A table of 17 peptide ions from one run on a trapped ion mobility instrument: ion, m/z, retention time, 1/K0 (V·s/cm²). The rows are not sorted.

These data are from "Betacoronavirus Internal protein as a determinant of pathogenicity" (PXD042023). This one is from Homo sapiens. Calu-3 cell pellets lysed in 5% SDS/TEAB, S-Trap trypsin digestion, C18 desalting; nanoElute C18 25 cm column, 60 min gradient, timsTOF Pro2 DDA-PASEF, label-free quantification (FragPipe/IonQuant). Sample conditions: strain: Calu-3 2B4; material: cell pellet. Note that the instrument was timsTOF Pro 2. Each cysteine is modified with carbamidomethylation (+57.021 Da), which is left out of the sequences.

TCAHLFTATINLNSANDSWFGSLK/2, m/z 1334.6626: 47.9 min, 1/K0 1.427
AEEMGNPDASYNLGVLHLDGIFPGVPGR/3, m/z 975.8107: 50.7 min, 1/K0 1.037
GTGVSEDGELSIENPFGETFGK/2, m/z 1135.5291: 46.5 min, 1/K0 1.251
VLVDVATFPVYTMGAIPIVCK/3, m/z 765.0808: 53.9 min, 1/K0 1.061
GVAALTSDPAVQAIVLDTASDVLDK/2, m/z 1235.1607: 54.4 min, 1/K0 1.355
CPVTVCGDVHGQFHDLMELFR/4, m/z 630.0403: 46.2 min, 1/K0 0.924
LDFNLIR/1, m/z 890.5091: 42.7 min, 1/K0 1.226
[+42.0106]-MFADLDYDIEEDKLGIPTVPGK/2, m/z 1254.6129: 54.2 min, 1/K0 1.416
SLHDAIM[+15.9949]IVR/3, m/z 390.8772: 26.4 min, 1/K0 0.754
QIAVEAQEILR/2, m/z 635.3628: 36.3 min, 1/K0 0.977
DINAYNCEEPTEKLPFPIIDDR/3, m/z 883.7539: 45.7 min, 1/K0 0.980
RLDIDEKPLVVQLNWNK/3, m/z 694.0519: 40.3 min, 1/K0 0.915
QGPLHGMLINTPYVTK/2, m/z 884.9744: 36.4 min, 1/K0 1.150
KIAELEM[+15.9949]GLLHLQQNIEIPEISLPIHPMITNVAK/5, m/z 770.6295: 51.8 min, 1/K0 1.054
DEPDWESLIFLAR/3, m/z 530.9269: 54.6 min, 1/K0 0.835
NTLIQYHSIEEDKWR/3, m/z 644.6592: 30.3 min, 1/K0 0.928
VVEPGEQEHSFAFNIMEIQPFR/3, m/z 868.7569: 49.1 min, 1/K0 1.035